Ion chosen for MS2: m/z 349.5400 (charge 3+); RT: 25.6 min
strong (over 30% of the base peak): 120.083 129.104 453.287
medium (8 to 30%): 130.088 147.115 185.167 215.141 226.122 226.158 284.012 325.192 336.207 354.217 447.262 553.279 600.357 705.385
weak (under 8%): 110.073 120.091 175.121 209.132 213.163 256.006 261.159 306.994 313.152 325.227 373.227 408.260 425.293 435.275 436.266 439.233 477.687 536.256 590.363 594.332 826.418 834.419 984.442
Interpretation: KPQVFVSNK 99%
Mods: none
Calculated monoisotopic mass: 1045.5920 Da
Share of listed intensity explained: 71%
Backbone bonds with an ion: 6 of 8
Protein: Mannose-1-phosphate guanylyltransferase catalytic subunit beta (GMPPB, Q9Y5P6)
Location: 162-170
Precursor neutral mass: 1045.598 Da
Residues the ladder does not order: K1-P2, V6-S7
Annotated peaks: 147.115 [y1]; 261.159 [y2]; 447.262 [y4]; 594.332 [y5]; 226.158 [b2]; 354.217 [b3]; 453.287 [b4]; 600.357 [b5]; 129.104 [y1-H2O]; 130.088 [y1-NH3]; 209.132 [b2-NH3]; 336.207 [b3-H2O]; 435.275 [b4-H2O]; 425.293 [a4]; 226.122 [internal PQ]; 325.192 [internal PQV]; 120.083 [imm(F)]

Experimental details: The sample was sourced from Homo sapiens. Fragmentation = HCD.